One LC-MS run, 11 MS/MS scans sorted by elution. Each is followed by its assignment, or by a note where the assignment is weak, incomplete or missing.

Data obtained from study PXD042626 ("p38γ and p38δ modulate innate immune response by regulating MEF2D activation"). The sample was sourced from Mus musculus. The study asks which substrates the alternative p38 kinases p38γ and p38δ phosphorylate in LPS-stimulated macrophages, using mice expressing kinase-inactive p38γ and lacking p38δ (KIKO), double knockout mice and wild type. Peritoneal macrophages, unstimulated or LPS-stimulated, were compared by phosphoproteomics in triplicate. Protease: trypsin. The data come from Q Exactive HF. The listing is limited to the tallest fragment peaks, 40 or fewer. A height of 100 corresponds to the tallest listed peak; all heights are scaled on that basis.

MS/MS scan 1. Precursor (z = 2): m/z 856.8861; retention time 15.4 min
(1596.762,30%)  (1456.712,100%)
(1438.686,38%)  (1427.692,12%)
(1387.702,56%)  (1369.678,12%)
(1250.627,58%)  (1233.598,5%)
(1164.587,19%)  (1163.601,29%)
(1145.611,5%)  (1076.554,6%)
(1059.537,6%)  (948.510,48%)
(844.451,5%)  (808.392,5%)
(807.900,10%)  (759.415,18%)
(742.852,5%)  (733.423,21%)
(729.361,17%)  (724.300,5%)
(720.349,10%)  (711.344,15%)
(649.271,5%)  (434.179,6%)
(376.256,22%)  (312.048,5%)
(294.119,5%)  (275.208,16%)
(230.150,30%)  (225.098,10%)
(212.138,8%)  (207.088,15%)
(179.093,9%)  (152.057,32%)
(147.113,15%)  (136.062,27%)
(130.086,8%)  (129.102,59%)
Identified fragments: y(1) (147.113) | y(2) (275.208) | y(3) (376.256) | y(8) (733.423) | y(10) (948.510) | y(11) (1076.554) | y(12) (1163.601) | y(13) (1250.627) | y(14) (1387.702) | y(1)-18 (129.102) | y(1)-17 (130.086) | y(9)-17 (844.451) | y(11)-17 (1059.537) | y(12)-18 (1145.611) | y(13)-17 (1233.598) | y(14)-18 (1369.678) | y(15)-18 (1456.712) | y(15)-17^2 (729.361) | p-98^2 (807.900) | internal SH-18 (207.088) | internal TK-18 (212.138) | internal SH (225.098) | internal TK (230.150)
Ranking:
1. AS(ph)SHSSQSQGGGSVTKK	0.60
2. ASS(ph)HSSQSQGGGSVTKK	0.35
Neutral mass: 1711.758 Da

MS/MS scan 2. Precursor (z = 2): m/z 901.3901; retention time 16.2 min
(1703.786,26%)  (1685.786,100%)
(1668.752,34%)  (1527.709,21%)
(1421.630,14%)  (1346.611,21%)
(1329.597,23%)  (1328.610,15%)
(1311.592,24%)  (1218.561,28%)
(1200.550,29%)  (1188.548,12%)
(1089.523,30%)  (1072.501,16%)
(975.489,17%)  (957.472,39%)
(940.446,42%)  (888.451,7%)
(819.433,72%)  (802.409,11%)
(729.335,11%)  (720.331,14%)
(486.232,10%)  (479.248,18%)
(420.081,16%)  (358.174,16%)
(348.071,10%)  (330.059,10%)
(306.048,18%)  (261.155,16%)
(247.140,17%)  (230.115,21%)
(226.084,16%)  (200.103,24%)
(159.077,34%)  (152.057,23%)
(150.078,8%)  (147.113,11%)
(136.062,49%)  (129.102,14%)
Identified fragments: y(1) (147.113) | y(5) (479.248) | y(8) (819.433) | b(2) (159.077) | b(3) (230.115) | b(4) (358.174) | b(5) (486.232) | y(1)-18 (129.102) | y(8)-17 (802.409) | y(9)-98 (888.451) | y(10)-98 (975.489) | y(11)-98 (1089.523)
Ranking:
1. SAAQQENSS(ph)PSRGSSTK	0.95
Neutral mass: 1800.766 Da

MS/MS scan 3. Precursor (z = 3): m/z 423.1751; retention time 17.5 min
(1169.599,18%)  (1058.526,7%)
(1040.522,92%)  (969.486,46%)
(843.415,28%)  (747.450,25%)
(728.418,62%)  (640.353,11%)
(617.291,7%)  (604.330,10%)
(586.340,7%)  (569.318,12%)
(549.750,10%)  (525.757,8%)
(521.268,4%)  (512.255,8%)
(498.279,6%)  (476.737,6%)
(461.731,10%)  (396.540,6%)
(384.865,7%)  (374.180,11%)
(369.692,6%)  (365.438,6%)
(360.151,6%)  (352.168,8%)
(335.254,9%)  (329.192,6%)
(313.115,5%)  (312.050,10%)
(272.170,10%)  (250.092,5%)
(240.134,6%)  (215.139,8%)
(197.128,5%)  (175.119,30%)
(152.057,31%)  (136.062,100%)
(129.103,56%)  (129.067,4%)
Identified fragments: y(1) (175.119) | y(8) (843.415) | b(2) (129.067) | y(11)-98^2 (549.750)
Ranking:
1. AGS(ph)EPRDEGGGR	0.90
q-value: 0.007
Neutral mass: 1266.503 Da

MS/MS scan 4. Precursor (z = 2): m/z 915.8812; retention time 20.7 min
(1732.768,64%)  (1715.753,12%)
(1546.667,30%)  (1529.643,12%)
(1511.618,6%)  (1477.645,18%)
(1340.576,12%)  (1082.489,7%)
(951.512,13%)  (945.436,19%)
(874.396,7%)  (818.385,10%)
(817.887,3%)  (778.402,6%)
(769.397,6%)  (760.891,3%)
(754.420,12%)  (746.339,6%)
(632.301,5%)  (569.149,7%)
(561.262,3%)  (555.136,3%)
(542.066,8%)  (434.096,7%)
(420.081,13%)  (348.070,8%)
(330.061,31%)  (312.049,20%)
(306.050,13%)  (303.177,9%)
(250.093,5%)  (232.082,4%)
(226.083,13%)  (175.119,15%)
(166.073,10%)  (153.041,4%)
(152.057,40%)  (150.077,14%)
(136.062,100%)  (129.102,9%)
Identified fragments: y(1) (175.119) | y(2) (303.177) | y(4) (561.262) | y(5) (632.301) | y(6) (746.339) | y(7) (874.396) | y(8) (945.436) | y(9) (1082.489) | y(12) (1340.576) | y(13) (1477.645) | y(14)-18 (1546.667)
Ranking:
1. S(ph)VSHGSNHAQNAEEQR	0.55
2. SVS(ph)HGSNHAQNAEEQR	0.45
Neutral mass: 1829.748 Da

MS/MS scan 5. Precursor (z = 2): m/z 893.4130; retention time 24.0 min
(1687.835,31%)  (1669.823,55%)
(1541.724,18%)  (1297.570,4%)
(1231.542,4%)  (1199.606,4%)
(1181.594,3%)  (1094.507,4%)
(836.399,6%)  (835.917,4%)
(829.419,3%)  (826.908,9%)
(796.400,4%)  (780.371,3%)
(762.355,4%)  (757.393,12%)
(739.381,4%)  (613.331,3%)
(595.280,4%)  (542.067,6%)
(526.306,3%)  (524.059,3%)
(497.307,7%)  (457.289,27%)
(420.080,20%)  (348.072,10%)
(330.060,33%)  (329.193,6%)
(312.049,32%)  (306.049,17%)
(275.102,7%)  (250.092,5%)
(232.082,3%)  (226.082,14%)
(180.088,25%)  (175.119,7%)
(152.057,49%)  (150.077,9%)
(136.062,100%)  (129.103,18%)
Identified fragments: y(4) (457.289) | y(12) (1297.570) | y(1)-18 (129.103) | y(5)-98 (526.306) | y(6)-98 (613.331) | y(8)-98 (757.393) | y(12)-98 (1199.606) | y(16)-98^2 (780.371) | b(13)-98 (1231.542) | b(16)-98 (1541.724)
Ranking:
1. KSTGDSQNLGSSS(ph)PGRK	0.85
Neutral mass: 1784.811 Da

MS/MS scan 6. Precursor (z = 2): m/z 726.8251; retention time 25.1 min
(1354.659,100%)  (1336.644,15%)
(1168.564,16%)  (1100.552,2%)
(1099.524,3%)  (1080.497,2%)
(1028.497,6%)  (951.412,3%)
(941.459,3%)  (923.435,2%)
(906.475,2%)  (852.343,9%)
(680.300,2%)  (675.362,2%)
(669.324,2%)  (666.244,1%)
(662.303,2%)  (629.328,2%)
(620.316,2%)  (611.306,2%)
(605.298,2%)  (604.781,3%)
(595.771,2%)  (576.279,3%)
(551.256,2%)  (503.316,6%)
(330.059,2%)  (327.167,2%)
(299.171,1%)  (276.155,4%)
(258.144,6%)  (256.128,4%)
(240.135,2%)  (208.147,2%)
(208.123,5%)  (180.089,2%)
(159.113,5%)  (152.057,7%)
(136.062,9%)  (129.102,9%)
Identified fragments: y(2) (276.155) | y(4) (503.316) | y(6) (675.362) | y(8) (941.459) | y(9) (1028.497) | y(10) (1099.524) | y(1)-18 (129.102) | y(2)-18 (258.144) | y(8)-18 (923.435) | y(11)-18 (1168.564) | b(3)-98 (256.128) | b(4)-98 (327.167) | b(6)-98 (551.256) | b(7)-98 (680.300) | b(9)-98 (852.343) | b(10)-98 (951.412) | b(12)-98^2 (604.781)
Ranking:
1. S(ph)VSASHEGDVKEK	0.50
2. SVS(ph)ASHEGDVKEK	0.45
Neutral mass: 1451.636 Da

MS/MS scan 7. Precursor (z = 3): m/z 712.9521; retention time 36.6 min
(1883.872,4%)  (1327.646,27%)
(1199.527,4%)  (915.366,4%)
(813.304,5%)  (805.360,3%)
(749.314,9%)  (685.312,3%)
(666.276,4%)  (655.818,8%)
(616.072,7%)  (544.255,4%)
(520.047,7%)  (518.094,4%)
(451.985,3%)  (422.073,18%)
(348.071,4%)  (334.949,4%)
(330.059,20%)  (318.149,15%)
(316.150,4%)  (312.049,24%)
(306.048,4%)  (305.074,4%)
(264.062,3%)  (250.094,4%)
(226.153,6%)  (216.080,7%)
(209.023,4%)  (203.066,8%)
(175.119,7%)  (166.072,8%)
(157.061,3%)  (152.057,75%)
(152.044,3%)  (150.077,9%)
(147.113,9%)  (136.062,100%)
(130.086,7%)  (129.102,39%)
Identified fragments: y(1) (147.113) | y(5) (666.276) | y(6) (813.304) | b(2) (203.066) | y(1)-18 (129.102) | y(1)-17 (130.086) | y(6)-64 (749.314)
Ranking:
1. SDANRAS(ph)SGGGGGGLM(ox)EEM(ox)NK	0.45
2. SDANRASS(ph)GGGGGGLM(ox)EEM(ox)NK	0.40
Neutral mass: 2135.834 Da

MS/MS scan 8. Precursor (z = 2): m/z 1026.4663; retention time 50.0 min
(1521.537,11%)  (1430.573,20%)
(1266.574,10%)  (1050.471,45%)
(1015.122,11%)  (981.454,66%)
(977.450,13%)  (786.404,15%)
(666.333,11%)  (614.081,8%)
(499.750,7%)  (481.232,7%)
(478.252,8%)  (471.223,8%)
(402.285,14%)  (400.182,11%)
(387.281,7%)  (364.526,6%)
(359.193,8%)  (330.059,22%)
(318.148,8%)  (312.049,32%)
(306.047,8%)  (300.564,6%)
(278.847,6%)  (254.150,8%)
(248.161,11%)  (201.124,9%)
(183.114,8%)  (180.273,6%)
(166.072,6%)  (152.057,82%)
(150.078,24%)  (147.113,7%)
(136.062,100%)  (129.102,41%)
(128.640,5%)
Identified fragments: y(1) (147.113) | y(2) (248.161) | y(4) (478.252) | y(6) (666.333) | y(9) (981.454) | b(2) (201.124) | b(4) (359.193) | y(1)-18 (129.102) | b(2)-18 (183.114) | b(3)-18 (254.150)
Ranking:
1. VTASSAATSKS(ph)PSMSTTETK	0.85
Neutral mass: 2050.918 Da

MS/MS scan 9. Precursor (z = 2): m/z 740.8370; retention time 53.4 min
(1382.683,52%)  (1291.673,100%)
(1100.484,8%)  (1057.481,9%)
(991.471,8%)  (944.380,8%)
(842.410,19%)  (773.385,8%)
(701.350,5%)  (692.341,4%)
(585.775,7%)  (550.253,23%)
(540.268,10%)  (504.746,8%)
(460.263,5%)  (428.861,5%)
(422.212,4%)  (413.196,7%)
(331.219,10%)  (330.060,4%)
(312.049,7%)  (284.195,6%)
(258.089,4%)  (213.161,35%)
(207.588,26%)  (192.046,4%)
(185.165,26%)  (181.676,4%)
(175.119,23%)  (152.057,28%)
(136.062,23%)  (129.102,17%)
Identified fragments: y(1) (175.119) | y(2) (331.219) | y(3) (460.263) | y(6) (773.385) | b(2) (213.161) | b(3) (284.195) | y(7)-98 (842.410) | y(9)-98^2 (550.253) | y(10)-98^2 (585.775) | a(2) (185.165)
Ranking:
1. VLAPC(cam)S(ph)PSEERR	0.90
2. VLAPC(cam)SPS(ph)EERR	0.05
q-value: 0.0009
Neutral mass: 1479.659 Da

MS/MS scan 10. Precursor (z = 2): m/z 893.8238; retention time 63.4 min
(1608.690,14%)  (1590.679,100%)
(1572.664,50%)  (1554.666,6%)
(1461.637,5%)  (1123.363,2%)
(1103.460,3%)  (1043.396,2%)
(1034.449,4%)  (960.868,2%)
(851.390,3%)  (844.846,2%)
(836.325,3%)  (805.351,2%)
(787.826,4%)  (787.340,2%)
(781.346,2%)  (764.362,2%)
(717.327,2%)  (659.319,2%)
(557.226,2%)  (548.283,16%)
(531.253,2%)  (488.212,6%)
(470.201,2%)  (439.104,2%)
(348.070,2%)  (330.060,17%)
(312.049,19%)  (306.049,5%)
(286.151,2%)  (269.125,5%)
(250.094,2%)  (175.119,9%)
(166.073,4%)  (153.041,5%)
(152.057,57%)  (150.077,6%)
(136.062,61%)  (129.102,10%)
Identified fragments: y(1) (175.119) | y(4) (548.283) | y(6) (764.362) | y(7) (851.390) | b(2) (286.151) | b(4) (488.212) | y(4)-17 (531.253) | y(5)-18 (659.319) | y(10)-98 (1034.449) | b(2)-17 (269.125) | b(4)-18 (470.201)
Ranking:
1. ERSDS(ph)GGS(ph)SSEPFER	0.80
2. ERSDS(ph)GGSS(ph)SEPFER	0.05
Neutral mass: 1785.633 Da

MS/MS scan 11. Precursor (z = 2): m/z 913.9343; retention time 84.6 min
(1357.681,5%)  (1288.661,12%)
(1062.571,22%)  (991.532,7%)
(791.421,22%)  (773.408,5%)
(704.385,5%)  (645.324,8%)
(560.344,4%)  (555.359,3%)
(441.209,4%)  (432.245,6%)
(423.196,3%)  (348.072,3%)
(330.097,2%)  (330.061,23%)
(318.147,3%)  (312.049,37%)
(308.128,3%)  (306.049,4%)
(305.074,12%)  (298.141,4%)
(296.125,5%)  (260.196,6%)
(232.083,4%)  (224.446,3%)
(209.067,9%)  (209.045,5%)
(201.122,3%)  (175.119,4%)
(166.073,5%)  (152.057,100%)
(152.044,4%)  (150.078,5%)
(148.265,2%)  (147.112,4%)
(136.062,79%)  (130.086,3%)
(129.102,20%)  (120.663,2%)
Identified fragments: y(1) (147.112) | y(2) (260.196) | y(4) (432.245) | y(5) (560.344) | y(7) (704.385) | y(8) (791.421) | y(10) (991.532) | y(11) (1062.571) | y(13) (1288.661) | y(1)-18 (129.102) | y(1)-17 (130.086) | y(8)-18 (773.408) | y(14)-98 (1357.681) | b(6)-98 (441.209)
Ranking:
1. GGVTGS(ph)PEASISGSKGDLK	0.90
2. GGVT(ph)GSPEASISGSKGDLK	0.10
Neutral mass: 1825.854 Da